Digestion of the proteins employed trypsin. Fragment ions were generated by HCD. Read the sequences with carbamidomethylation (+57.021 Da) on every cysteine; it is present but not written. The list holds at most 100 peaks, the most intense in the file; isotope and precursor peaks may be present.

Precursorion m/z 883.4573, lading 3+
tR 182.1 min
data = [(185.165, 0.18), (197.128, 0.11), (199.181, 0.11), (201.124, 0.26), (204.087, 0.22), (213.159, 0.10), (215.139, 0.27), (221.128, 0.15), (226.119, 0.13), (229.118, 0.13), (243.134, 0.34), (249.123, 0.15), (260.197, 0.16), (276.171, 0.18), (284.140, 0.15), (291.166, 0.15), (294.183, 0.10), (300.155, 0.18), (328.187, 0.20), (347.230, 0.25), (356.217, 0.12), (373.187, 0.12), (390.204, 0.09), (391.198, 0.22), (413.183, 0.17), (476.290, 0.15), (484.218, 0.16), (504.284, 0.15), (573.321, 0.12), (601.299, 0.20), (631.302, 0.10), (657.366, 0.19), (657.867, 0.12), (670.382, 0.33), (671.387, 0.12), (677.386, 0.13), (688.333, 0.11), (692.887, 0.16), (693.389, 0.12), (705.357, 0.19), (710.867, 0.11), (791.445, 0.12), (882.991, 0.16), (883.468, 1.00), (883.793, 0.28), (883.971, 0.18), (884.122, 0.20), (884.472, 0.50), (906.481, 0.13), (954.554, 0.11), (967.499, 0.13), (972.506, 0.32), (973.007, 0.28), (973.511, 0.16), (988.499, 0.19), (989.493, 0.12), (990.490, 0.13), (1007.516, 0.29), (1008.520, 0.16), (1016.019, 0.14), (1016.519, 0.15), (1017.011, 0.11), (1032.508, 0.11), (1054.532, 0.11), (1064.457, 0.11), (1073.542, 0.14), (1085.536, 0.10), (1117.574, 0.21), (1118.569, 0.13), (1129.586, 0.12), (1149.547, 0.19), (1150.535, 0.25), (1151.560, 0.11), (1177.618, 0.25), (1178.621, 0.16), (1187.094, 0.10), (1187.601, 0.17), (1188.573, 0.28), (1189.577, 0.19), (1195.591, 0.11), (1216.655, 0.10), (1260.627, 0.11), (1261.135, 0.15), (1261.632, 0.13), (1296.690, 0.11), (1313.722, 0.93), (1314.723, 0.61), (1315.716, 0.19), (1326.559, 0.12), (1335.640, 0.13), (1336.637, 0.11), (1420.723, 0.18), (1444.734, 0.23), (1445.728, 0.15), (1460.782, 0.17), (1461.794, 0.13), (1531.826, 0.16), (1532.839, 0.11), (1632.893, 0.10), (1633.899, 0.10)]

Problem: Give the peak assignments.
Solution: 1313.722 y11 | 1314.723 y11 isotope | 670.382 y6 | 972.506 y16^2+ | 1007.516 y17-17^2+ | 1188.573 b10 | 973.007 y16^2+ isotope | 347.230 y3 | 391.198 b3 | 601.299 b5-17 | 705.357 b6 | 1315.716 y11 2nd isotope | 657.366 y11^2+ | 1189.577 b10 isotope | 988.499 b8 | 276.171 b2 | 413.183 internal-PWE | 1460.782 y12 | 260.197 y2 | 1531.826 y13 | 973.511 y16^2+ 2nd isotope | 484.218 internal-PWEA | 1016.519 y17^2+ isotope | 1261.135 y21^2+ isotope | 476.290 a4 | 504.284 b4 | 1016.019 y17^2+ | 1261.632 y21^2+ 2nd isotope | 1461.794 y12 isotope | 1335.640 b11 | 671.387 y6 isotope | 657.867 y11^2+ isotope | 573.321 y5 | 1129.586 y19^2+ | 373.187 b3-18 | 1260.627 y21^2+ | 1151.560 b19^2+ | 1532.839 y13 isotope | 688.333 b6-17 | 1296.690 y11-17 | 1336.637 b11 isotope | 954.554 y8 | 1216.655 y10

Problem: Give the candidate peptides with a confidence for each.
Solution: KFDLNSPWEAFPVYRQPPESLK
Assignment confidence: 0.99

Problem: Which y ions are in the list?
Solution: y2, y3, y5, y6, y8, y10, y11, y12, y13, y16, y17, y19 and y21.

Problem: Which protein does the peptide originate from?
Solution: NADH dehydrogenase [ubiquinone] iron-sulfur protein 3, mitochondrial (NDUFS3, O75489), residues 232 to 253.

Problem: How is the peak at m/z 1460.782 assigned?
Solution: m/z 1460.782 = y12; the last 12 residues (FPVYRQPPESLK), charge 1+.

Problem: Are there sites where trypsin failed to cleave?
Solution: missed=2; after K1 and R15.